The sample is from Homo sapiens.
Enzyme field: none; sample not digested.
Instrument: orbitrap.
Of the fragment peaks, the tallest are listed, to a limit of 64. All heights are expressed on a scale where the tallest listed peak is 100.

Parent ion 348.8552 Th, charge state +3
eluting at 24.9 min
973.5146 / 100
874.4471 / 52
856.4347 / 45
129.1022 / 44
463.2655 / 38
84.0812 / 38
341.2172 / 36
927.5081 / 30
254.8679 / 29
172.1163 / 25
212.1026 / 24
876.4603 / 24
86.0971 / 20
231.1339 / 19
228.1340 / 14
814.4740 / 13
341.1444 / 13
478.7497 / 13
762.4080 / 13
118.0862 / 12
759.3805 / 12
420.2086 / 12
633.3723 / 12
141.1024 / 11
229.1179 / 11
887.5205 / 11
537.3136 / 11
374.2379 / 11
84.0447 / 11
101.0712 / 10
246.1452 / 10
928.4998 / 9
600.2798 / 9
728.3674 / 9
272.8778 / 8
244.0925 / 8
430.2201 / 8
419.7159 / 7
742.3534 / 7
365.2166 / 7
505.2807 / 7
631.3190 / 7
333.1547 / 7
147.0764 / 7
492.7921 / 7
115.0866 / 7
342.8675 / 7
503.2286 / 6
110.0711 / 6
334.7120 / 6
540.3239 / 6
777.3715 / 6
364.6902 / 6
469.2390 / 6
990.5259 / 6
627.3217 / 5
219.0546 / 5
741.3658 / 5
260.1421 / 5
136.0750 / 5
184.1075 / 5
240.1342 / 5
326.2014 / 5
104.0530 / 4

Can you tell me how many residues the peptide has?
9 residues in total.

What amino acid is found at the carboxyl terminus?
V (valine).

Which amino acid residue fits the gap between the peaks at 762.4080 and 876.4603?
The two peaks differ by 114.0523; this matches asparagine (N), residue mass 114.0429.

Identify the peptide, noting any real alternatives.
APNEKMKQV, probability 0.99

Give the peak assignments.
973.51: y8
84.08: immonium K-17
876.46: y7
228.13: y2-18
341.14: internal PNE
478.75: y8-17(2+)
762.41: y6
118.09: y1
633.37: y5
141.10: a2
229.12: y2-17
374.24: y3
84.04: immonium E-18
101.07: immonium Q
246.15: y2
600.28: internal PNEKM
430.22: y7-17(2+)
505.28: y4
503.23: internal NEKM
469.24: internal PNEK
104.05: immonium M